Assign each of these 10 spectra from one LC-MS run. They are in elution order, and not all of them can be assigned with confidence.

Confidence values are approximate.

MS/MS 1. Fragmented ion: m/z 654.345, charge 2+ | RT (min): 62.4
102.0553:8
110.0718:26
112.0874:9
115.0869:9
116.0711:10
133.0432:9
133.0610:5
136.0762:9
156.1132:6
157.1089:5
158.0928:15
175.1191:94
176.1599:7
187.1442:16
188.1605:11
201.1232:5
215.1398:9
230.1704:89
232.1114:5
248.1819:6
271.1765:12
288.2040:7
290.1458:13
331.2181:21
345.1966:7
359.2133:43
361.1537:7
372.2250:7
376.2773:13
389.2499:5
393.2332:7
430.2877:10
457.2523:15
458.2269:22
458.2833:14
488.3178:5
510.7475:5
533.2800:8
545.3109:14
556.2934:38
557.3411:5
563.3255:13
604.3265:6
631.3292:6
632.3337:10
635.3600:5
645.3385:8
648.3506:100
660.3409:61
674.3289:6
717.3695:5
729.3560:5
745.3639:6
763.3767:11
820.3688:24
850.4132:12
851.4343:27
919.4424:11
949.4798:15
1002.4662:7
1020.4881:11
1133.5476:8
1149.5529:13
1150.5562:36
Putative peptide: [TMT6plex]-EVSN[Deamidated]C[Carbamidomethyl]VTIR
Confidence: 0.99
Formula: C51[13C]4H95N14[15N]O19S
Matched intensity: 65%
Observed mass: 1306.675 Da
Annotation: y1 (175.1191); y2 (288.2040); y3 (389.2499); y4 (488.3178); y5 (648.3506); y6 (763.3767); y7 (850.4132); y8 (949.4798); b1 (359.2133); b2 (458.2833); b3 (545.3109); b4 (660.3409); b5 (820.3688); b6 (919.4424); b7 (1020.4881); y1-18 (157.1089); y1-17 (158.0928); y2-17 (271.1765); y3-17 (372.2250); y5-17 (631.3292); y6-18 (745.3639); b7-18 (1002.4662); a1 (331.2181); a2 (430.2877); p-18^2+ (645.3385); int(TI-28) (187.1442); int(VT) (201.1232); int(TI) (215.1398); int(C[Carbamidomethyl]VT) (361.1537); immonium E (102.0553); immonium R-17 (112.0874); immonium C(cam) (133.0432); whole tag (230.1704)

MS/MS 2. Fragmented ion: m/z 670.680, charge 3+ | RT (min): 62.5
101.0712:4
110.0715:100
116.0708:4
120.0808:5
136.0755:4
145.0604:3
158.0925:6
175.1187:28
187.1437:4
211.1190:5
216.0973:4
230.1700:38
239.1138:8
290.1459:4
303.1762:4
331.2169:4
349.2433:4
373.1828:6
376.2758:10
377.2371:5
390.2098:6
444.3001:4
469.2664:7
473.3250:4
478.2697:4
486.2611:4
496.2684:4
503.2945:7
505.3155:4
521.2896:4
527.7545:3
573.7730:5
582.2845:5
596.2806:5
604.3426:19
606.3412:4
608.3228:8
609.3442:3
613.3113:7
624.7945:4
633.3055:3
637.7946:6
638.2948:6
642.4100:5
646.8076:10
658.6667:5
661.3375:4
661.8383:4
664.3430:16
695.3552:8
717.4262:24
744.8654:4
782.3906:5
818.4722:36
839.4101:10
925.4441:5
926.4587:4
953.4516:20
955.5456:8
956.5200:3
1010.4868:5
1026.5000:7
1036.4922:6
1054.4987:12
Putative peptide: [TMT6plex]-FSGSSSGNTHTLTISGAR isolated at M+1
Confidence: 0.99
Formula: C81[13C]4H138N25[15N]O30
Matched intensity: 78%
Observed mass: 2009.018 Da (M+1 peak)
Annotation: y1 (175.1187); y3 (303.1762); y4 (390.2098); y5 (503.2945); y6 (604.3426); y7 (717.4262); y8 (818.4722); y9^2+ (478.2697); y15^2+ (744.8654); b1 (377.2371); b3 (521.2896); b4 (608.3228); b5 (695.3552); b6 (782.3906); b7 (839.4101); b8 (953.4516); b9 (1054.4987); b10^2+ (596.2806); b11^2+ (646.8076); y1-17 (158.0925); y4-17 (373.1828); y5-17 (486.2611); y9-18^2+ (469.2664); b9-18 (1036.4922); b11-18^2+ (637.7946); b11-17^2+ (638.2948); a1 (349.2433); a9 (1026.5000); p-18^3+ (664.3430); int(SG) (145.0604); int(TH-28) (211.1190); int(NT) (216.0973); int(TH) (239.1138); immonium H (110.0715); immonium F (120.0808); whole tag (230.1700)

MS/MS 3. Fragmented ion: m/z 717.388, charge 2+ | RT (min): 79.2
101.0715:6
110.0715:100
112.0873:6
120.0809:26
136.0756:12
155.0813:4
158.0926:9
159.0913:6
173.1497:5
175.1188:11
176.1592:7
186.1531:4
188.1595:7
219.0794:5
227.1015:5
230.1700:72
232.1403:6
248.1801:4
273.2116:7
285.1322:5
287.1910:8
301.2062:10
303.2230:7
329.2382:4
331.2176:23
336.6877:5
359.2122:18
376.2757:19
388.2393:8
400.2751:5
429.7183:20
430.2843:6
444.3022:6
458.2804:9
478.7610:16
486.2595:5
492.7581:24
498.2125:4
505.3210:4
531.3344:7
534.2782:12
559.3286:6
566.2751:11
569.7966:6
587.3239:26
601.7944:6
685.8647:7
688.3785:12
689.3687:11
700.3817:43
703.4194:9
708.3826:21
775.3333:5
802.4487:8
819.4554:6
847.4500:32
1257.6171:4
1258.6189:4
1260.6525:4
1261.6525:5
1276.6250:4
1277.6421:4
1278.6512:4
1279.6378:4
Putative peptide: [TMT6plex]-TISW[Oxidation]NNLQGR
Confidence: 0.70
Also possible: another sequence or form - 0.30
Observed mass: 1432.761 Da
Annotation: y1 (175.1188); y2 (232.1403); y5 (587.3239); b1 (331.2176); b2 (444.3022); b3 (531.3344); b5 (847.4500); y1-17 (158.0926); a1 (303.2230); a5 (819.4554); p-18^2+ (708.3826); immonium Q (101.0715); immonium R-17 (112.0873); immonium W (159.0913); whole tag (230.1700)

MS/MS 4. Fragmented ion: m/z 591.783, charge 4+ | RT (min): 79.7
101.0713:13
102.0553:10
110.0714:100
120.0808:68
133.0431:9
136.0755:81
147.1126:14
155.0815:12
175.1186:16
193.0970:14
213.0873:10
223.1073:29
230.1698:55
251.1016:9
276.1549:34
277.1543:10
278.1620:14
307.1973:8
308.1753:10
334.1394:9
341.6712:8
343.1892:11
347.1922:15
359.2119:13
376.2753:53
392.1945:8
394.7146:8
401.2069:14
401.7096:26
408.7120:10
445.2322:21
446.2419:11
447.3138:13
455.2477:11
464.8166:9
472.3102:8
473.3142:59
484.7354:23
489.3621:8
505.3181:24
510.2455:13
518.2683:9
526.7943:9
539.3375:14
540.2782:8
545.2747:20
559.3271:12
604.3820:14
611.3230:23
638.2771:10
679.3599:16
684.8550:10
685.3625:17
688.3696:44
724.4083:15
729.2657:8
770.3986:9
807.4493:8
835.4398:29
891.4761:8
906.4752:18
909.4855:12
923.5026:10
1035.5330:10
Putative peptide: DPDQTDGPGLGYLSSHIAHVER
Confidence: 0.90
Formula: C101H154N30O36
Matched intensity: 26%
Observed mass: 2363.103 Da
Annotation: y1 (175.1186); y5 (611.3230); y6 (724.4083); y9 (1035.5330); y9^2+ (518.2683); y12^2+ (684.8550); b2 (213.0873); b7 (729.2657); immonium Q (101.0713); immonium E (102.0553); immonium H (110.0714); immonium Y (136.0755); y12^2+ iso1 (685.3625)

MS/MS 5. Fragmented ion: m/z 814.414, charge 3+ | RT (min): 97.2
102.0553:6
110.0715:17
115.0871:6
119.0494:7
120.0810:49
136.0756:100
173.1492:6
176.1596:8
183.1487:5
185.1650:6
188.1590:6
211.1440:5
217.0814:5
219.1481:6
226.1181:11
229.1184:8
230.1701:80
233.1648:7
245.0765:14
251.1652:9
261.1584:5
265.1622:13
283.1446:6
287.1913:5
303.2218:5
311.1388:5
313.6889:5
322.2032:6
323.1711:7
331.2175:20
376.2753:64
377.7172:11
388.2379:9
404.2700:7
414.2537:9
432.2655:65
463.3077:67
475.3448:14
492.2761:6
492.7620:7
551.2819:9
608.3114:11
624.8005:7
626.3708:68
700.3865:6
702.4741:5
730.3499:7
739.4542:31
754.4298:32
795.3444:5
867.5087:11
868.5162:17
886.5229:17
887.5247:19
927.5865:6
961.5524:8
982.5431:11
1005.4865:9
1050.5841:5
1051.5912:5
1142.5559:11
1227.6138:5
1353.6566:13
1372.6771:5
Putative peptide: [TMT6plex]-TTPPQLDEDGSYFLYSK[TMT6plex] and a sodium ion in place of a proton (+21.982 Da), position not fixed by the fragments
Confidence: 0.90
Observed mass: 2440.220 Da
Annotation: y1 (376.2753); y2 (463.3077); y3^2+ (313.6889); y4 (739.4542); y5 (886.5229); y10^2+ (730.3499); y15^2+ (1005.4865); b1 (331.2175); b2 (432.2655); b4 (626.3708); b5 (754.4298); b6 (867.5087); b7 (982.5431); y5-18 (868.5162); b2-18 (414.2537); a1 (303.2218); a2 (404.2700); int(DE-28) (217.0814); int(PQ) (226.1181); int(LD) (229.1184); int(FL-28) (233.1648); int(DE) (245.0765); int(FL) (261.1584); int(YF-28) (283.1446); int(YF) (311.1388); int(PPQ) (323.1711); int(PPQLD) (551.2819); immonium E (102.0553); immonium F (120.0810); immonium Y (136.0756); whole tag (230.1701); y5 iso1 (887.5247)

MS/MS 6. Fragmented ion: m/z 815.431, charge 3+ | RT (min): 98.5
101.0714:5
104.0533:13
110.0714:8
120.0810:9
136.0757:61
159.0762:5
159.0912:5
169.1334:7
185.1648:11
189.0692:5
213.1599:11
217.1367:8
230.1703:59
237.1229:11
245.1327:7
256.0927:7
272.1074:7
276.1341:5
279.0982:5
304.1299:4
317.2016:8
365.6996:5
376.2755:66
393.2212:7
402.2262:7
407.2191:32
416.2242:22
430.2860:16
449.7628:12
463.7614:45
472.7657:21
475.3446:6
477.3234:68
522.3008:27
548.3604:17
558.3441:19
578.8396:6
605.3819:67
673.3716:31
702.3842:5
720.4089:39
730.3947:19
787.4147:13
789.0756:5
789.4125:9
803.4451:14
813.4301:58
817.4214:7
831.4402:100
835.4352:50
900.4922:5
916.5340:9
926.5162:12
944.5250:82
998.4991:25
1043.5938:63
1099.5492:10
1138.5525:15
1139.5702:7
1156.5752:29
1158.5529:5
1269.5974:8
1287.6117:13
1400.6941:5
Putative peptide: [TMT6plex]-SIQDGTIVLMGTYDDGATK[TMT6plex] isolated at M+1
Confidence: 0.99
Formula: C100[13C]8H177N23[15N]2O36S
Matched intensity: 77%
Observed mass: 2443.271 Da (M+1 peak)
Annotation: y1 (376.2755); y2 (477.3234); y3 (548.3604); y4 (605.3819); y5 (720.4089); y6 (835.4352); y7 (998.4991); y8 (1099.5492); y9 (1156.5752); y10 (1287.6117); y11 (1400.6941); b1 (317.2016); b2 (430.2860); b3 (558.3441); b4 (673.3716); b5 (730.3947); b6 (831.4402); b7 (944.5250); b8 (1043.5938); y6-18 (817.4214); y9-18 (1138.5525); y10-18 (1269.5974); b6-18 (813.4301); b7-18 (926.5162); a6 (803.4451); a7 (916.5340); int(GT) (159.0762); int(IV-28) (185.1648); int(MG) (189.0692); int(IV) (213.1599); int(LM-28) (217.1367); int(LM) (245.1327); int(YD) (279.0982); immonium Q (101.0714); immonium M (104.0533); immonium Y (136.0757); whole tag (230.1703)

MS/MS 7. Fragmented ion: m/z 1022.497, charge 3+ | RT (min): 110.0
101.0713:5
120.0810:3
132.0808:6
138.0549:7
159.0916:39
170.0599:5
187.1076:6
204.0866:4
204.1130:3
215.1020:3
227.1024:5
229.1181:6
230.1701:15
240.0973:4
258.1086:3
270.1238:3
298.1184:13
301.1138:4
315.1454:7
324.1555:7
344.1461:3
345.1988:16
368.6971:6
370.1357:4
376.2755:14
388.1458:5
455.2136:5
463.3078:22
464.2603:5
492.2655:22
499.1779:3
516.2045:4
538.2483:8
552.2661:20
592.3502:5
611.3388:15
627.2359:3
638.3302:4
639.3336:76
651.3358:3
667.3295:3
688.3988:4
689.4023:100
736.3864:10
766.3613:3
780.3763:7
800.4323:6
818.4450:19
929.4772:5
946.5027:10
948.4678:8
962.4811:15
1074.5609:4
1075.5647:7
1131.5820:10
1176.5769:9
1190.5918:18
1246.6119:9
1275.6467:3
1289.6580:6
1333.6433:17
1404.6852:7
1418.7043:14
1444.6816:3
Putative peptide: [TMT6plex]-DFFPPEIDVEWQSN[Deamidated]GQQEPESK[TMT6plex]
Confidence: 0.99
Formula: C132[13C]8H203N29[15N]2O46
Matched intensity: 83%
Observed mass: 3064.469 Da
Annotation: y1 (376.2755); y2 (463.3078); y3 (592.3502); y4 (689.4023); y5 (818.4450); y6 (946.5027); y7 (1074.5609); y8 (1131.5820); y9 (1246.6119); y10 (1333.6433); y10^2+ (667.3295); b1 (345.1988); b2 (492.2655); b3 (639.3336); b4 (736.3864); b6 (962.4811); b7 (1075.5647); b8 (1190.5918); b9 (1289.6580); b10 (1418.7043); y5-18 (800.4323); y6-17 (929.4772); y11-17 (1444.6816); a3 (611.3388); int(DV-28) (187.1076); int(DV) (215.1020); int(PE) (227.1024); int(ID) (229.1181); int(QE-18) (240.0973); int(QE) (258.1086); int(N[Deamidated]GQ) (301.1138); int(WQ) (315.1454); int(PPE) (324.1555); int(DVE) (344.1461); int(QSN[Deamidated]G) (388.1458); int(PEID) (455.2136); int(PPEID) (552.2661); int(PPEIDV) (651.3358); immonium Q (101.0713); immonium F (120.0810); immonium W (159.0916); whole tag (230.1701)

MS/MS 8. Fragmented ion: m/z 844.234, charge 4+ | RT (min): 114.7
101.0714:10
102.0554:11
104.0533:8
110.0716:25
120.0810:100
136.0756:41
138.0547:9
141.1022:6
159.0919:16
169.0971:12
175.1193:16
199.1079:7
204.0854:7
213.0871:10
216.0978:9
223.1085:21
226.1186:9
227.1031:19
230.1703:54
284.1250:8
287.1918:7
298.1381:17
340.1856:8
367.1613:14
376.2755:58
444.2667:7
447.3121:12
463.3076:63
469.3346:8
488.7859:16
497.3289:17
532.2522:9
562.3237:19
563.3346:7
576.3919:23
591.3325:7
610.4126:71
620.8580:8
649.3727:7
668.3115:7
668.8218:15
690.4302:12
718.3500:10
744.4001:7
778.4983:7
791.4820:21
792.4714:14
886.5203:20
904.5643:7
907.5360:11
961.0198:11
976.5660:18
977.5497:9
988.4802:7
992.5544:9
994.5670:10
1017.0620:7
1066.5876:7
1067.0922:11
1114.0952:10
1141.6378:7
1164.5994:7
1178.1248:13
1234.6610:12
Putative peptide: [TMT6plex]-GPILPAESFVVLYRPN[Deamidated]QDQILTNLSK[TMT6plex] isolated at M+2
Confidence: 0.85
Also possible: another sequence or form - 0.15
Formula: C149[13C]8H253N35[15N]2O44
Matched intensity: 68%
Observed mass: 3372.907 Da (M+2 peak)
Annotation: y1 (376.2755); y2 (463.3076); y3 (576.3919); y4 (690.4302); y5 (791.4820); y6 (904.5643); y15^2+ (1017.0620); y16^2+ (1066.5876); b1 (287.1918); b3 (497.3289); b4 (610.4126); b6 (778.4983); b7 (907.5360); b8 (994.5670); b9 (1141.6378); b14^2+ (886.5203); b16^2+ (992.5544); b18^2+ (1114.0952); b19^2+ (1178.1248); b20^2+ (1234.6610); y6-17^2+ (444.2667); b8-18 (976.5660); a3 (469.3346); int(PA-28) (141.1022); int(PA) (169.0971); int(PN[Deamidated]) (213.0871); int(TN) (216.0978); int(PAE) (298.1381); int(YRPN[Deamidated]) (532.2522); immonium Q (101.0714); immonium E (102.0554); immonium F (120.0810); immonium Y (136.0756); whole tag (230.1703); y16^2+ iso1 (1067.0922)

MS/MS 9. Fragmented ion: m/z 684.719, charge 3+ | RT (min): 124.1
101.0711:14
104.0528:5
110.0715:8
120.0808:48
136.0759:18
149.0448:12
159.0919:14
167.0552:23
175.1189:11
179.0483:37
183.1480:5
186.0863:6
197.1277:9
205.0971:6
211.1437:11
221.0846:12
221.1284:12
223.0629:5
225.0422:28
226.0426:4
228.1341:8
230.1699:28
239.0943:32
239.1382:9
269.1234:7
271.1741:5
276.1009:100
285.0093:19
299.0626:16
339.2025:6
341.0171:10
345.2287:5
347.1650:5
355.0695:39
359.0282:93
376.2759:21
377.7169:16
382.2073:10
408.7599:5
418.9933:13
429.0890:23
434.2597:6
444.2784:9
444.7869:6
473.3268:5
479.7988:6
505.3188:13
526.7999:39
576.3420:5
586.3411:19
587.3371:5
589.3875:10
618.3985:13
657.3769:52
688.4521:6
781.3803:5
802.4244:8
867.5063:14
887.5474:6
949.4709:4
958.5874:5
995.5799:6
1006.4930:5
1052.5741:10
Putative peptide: [TMT6plex]-IAGDAPLQGVLGGALTIPC[Carbamidomethyl]
Confidence: 0.90
Formula: C88[13C]4H155N22[15N]O27S
Matched intensity: 29%
Observed mass: 2051.135 Da
Annotation: y1 (179.0483); y2 (276.1009); b4 (586.3411); b5 (657.3769); b7 (867.5063); b8 (995.5799); b9 (1052.5741); int(GGA) (186.0863); int(LGG) (228.1341); int(PLQ) (339.2025); immonium Q (101.0711); whole tag (230.1699)

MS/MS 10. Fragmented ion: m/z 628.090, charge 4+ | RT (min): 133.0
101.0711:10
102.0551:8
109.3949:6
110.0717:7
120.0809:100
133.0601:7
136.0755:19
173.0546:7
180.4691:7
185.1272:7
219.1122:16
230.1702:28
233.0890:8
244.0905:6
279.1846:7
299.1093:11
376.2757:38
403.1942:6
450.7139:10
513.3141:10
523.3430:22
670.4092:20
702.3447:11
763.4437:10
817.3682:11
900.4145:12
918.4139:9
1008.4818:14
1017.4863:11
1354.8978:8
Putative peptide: [TMT6plex]-DLDEDTVFALVN[Deamidated]YIFFK[TMT6plex] isolated at M+1
Confidence: 0.85
Also possible: another sequence or form - 0.15
Formula: C114[13C]8H180N20[15N]2O34
Matched intensity: 70%
Observed mass: 2508.331 Da (M+1 peak)
Annotation: y1 (376.2757); y2 (523.3430); y3 (670.4092); b4 (702.3447); b5 (817.3682); b6 (918.4139); b7 (1017.4863); b6-18 (900.4145); int(AL) (185.1272); int(FA) (219.1122); immonium E (102.0551); immonium F (120.0809); immonium Y (136.0755); whole tag (230.1702)

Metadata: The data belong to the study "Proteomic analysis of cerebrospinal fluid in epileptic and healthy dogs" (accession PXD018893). organism=Canis lupus familiaris. Recorded for this sample: material: cerebrospinal fluid. The protease here was trypsin. Which instrument? Q Exactive Plus.